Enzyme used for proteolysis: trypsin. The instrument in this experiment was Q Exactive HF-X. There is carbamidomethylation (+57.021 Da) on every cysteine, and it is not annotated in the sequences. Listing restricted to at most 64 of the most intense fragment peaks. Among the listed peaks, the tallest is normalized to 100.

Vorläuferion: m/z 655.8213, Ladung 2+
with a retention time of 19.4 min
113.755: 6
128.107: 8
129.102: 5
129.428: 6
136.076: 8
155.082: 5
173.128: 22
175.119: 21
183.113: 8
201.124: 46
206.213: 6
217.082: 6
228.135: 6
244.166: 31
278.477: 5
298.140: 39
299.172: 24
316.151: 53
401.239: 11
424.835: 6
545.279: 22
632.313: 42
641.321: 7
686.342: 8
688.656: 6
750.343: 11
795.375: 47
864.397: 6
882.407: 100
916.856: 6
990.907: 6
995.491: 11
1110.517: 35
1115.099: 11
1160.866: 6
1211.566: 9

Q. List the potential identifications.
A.
1. VTDISYSGNQAR (99%)

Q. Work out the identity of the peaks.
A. Imm-Y (136.076) | a2 (173.128) | y1 (175.119) | b2-H2O (183.113) | b2 (201.124) | int TD (217.082) | b3-H2O (298.140) | b3 (316.151) | y5 (545.279) | y6 (632.313) | y7 (795.375) | y8-H2O (864.397) | y8 (882.407) | y9 (995.491) | y10 (1110.517) | y11 (1211.566)

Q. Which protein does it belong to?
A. Mce-family protein Mce4A (mce4A, I6YC99, Mycobacterium tuberculosis), residues 70 to 81.

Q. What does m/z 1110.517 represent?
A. The m/z 1110.517 peak is y10, meaning the last 10 residues (DISYSGNQAR), charge 1+.

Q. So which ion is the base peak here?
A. m/z 882.407 is due to y8, that is, the last 8 residues (SYSGNQAR), charge 1+.